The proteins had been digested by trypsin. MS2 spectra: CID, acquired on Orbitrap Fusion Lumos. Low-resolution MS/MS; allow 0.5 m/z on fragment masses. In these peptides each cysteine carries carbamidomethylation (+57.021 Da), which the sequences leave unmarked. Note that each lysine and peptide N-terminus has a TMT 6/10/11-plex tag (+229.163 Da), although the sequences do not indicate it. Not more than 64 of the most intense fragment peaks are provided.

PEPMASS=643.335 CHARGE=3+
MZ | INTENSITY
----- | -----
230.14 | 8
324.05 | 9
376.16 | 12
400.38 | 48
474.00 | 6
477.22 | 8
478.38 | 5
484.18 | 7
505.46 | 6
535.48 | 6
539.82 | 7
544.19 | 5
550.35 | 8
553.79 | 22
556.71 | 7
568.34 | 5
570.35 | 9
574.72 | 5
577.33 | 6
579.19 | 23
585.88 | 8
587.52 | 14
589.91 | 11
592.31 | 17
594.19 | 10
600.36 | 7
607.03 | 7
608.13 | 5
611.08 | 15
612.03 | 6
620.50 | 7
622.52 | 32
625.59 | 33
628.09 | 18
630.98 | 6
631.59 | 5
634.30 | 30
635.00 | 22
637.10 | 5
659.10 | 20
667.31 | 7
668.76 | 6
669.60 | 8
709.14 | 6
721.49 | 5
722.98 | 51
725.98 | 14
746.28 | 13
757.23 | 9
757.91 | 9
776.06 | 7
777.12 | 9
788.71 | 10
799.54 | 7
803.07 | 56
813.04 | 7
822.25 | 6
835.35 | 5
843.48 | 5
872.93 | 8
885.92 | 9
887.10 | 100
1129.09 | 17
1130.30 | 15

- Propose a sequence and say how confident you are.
  KPDFCPLQCPAH
Certainty: high

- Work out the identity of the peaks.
  324.05: y3, 400.38: b3(2+), 484.18: y4, 553.79: b5(2+), 587.52: b1, 594.19: y5-18, 622.52: y10(2+), 659.10: b7(2+), 667.31: b2-17, 722.98: b8(2+), 799.54: b3, 803.07: b9(2+), 822.25: y7, 887.10: b11(2+)

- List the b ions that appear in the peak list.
  b1, b3, b5, b7, b8, b9 and b11.

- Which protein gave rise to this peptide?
  Mucin-2 (Fcgbp, E9Q9C6), residues 1909 to 1920 (not unique: other genes encoding it, 1).

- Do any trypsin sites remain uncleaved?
  None.